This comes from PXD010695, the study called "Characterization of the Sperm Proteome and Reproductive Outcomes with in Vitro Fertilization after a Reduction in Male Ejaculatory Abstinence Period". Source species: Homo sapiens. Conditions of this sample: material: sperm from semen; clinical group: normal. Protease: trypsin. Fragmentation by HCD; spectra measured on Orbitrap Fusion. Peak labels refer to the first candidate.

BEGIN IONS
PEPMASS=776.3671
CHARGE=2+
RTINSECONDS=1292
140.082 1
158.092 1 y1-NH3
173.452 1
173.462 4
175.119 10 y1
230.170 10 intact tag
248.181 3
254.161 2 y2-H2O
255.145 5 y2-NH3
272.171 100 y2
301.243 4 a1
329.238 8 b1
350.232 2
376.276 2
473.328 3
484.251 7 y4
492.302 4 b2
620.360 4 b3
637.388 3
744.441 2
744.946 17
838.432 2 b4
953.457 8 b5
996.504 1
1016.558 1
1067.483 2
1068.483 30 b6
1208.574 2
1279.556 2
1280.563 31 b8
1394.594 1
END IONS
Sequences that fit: {"(tmt)-VYQW(diox)DDPDPR": "90%"}
PTMs: a TMT 6/10/11-plex tag on the N-terminus and dioxidation on W4; Calculated monoisotopic mass: 1550.7204 Da; Mass error: -0.5 ppm; Matched intensity: 83%; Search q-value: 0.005; From protein: Fatty acid synthase (FASN, P49327); Position in protein: 958-967; Protein's organism: Homo sapiens; Observed mass: 1550.720 Da